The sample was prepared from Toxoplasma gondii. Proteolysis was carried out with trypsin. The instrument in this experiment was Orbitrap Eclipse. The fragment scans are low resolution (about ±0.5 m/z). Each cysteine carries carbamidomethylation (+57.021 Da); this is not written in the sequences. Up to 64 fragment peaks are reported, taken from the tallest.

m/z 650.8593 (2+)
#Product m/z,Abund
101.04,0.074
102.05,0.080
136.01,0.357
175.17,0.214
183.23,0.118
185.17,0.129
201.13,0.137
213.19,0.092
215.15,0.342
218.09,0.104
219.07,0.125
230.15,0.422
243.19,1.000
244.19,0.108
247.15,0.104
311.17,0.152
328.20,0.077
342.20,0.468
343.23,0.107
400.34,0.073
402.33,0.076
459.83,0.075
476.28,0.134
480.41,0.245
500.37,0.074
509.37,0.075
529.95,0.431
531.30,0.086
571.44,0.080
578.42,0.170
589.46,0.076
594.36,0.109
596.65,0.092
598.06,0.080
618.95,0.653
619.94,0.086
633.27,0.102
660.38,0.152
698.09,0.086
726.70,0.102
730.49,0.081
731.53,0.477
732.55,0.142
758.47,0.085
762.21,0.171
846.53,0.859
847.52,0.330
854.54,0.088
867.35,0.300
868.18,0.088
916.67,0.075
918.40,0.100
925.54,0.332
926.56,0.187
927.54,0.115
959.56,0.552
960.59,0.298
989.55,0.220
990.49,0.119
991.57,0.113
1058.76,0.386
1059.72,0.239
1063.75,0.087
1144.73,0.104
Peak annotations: 243.19 [b2], 846.53 [y7], 959.56 [y8], 731.53 [y6], 342.20 [b3], 529.95 [y9^2+], 1058.76 [y9], 215.15 [a2], 847.52 [y7 M+1], 960.59 [y8 M+1], 480.41 [y8^2+], 1059.72 [y9 M+1], 175.17 [y1], 660.38 [y5], 732.55 [y6 M+1], 594.36 [y10^2+], 531.30 [y4], 402.33 [y3]
Peptide matches: {"LEVIDAEEVKR": "almost certain"}
Chemical formula: C56H97N15O20 | Theoretical neutral mass: 1299.7034 Da | Precursor error: +0.5 ppm | Bond coverage: 9 of 10 | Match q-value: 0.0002 | Measured neutral mass: 1299.704 Da | Order taken from the database: V9-K10